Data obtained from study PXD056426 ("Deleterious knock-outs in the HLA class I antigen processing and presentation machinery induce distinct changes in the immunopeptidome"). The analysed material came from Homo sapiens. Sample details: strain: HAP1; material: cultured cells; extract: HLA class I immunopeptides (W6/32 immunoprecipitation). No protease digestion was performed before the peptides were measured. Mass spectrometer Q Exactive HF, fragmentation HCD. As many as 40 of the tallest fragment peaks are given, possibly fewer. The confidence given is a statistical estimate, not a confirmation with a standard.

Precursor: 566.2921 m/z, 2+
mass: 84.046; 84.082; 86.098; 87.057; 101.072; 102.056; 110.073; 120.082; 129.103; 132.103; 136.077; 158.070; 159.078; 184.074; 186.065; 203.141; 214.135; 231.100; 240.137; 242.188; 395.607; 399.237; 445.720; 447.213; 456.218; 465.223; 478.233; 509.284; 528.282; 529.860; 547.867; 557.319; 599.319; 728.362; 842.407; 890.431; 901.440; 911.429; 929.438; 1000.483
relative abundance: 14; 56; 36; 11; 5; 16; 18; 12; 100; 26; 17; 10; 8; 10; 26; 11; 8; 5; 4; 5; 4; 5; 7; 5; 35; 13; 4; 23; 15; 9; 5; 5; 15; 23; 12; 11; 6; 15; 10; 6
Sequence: RELEAENSAL (prob. 99%)
Calculated monoisotopic mass: 1130.5568 Da
Bond coverage: 7 of 9
Taxon: Homo sapiens
Order not fixed by the main ion series: R1-L3
Labelled peaks:
* 132.103 = y1
* 203.141 = y2
* 399.237 = b3
* 528.282 = b4
* 599.319 = b5
* 728.362 = b6
* 842.407 = b7
* 929.438 = b8
* 465.223 = b8^2
* 1000.483 = b9
* 911.429 = b8-18
* 456.218 = b8-18^2
* 901.440 = a8
* 84.046 = immonium E-18
* 86.098 = immonium L/I
* 87.057 = immonium N
* 102.056 = immonium E